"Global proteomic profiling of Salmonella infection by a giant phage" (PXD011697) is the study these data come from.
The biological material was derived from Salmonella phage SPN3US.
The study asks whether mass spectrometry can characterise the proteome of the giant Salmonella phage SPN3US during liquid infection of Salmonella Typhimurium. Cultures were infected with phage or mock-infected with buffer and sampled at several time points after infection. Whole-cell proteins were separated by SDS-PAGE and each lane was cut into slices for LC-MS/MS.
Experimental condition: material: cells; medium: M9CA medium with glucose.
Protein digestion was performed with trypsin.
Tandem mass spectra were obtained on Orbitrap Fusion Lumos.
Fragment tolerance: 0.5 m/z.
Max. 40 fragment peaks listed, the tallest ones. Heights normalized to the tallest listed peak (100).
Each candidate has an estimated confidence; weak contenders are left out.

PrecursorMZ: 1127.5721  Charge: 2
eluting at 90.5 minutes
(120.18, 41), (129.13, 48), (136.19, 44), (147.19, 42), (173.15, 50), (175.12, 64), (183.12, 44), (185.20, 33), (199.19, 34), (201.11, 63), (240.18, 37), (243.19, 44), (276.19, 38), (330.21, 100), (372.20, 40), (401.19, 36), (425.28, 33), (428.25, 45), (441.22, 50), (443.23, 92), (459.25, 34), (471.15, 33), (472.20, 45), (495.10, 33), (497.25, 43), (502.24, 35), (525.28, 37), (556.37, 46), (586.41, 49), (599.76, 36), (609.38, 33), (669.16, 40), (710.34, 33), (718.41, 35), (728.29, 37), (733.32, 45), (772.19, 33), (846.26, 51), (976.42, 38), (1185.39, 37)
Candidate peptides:
1. SLELIDEGVISHDLFNAPER (prob. 0.99)
Modified residues: none
Explained intensity: 43%
Bonds covered: 10 of 19
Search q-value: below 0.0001
Taxon: Salmonella phage
Neutral mass: 2253.130 Da
Assignments:
y1: 175.12
y3: 401.19
y4: 472.20
y5: 586.41
y6: 733.32
y10: 1185.39
b2: 201.11
b3: 330.21
b4: 443.23
b5: 556.37
b2-H2O: 183.12
b4-H2O: 425.28
a2: 173.15
imm(F): 120.18